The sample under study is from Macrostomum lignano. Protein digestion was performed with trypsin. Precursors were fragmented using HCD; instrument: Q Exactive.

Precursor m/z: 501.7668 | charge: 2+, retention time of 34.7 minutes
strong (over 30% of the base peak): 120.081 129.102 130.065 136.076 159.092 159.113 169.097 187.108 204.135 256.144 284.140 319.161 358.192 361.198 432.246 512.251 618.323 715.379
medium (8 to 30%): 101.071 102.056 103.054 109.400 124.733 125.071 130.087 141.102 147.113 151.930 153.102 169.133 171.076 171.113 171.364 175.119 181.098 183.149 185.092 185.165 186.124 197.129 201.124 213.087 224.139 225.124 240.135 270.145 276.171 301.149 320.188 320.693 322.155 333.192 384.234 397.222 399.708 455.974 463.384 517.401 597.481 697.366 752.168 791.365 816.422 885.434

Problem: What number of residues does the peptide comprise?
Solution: 9 residues.

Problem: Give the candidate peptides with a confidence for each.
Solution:
1) VSTPWLDGK, almost certain, 99%

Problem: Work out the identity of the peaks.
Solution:
- 147.11: y1
- 204.14: y2
- 319.16: y3
- 432.25: y4
- 618.32: y5
- 715.38: y6
- 358.19: y6^2
- 816.42: y7
- 187.11: b2
- 129.10: y1-H2O
- 130.09: y1-NH3
- 186.12: y2-H2O
- 301.15: y3-H2O
- 697.37: y6-H2O
- 399.71: y7-H2O^2
- 169.10: b2-H2O
- 270.15: b3-H2O
- 159.11: a2
- 256.14: internal PW-CO
- 284.14: internal PW
- 397.22: internal PWL
- 512.25: internal PWLD
- 159.09: W immonium

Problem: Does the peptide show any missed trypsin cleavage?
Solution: No missed sites.

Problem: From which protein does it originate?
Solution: peptidylprolyl isomerase (A0A1I8I3L9), residues 122 to 130 (other genes whose proteins hold it: 5).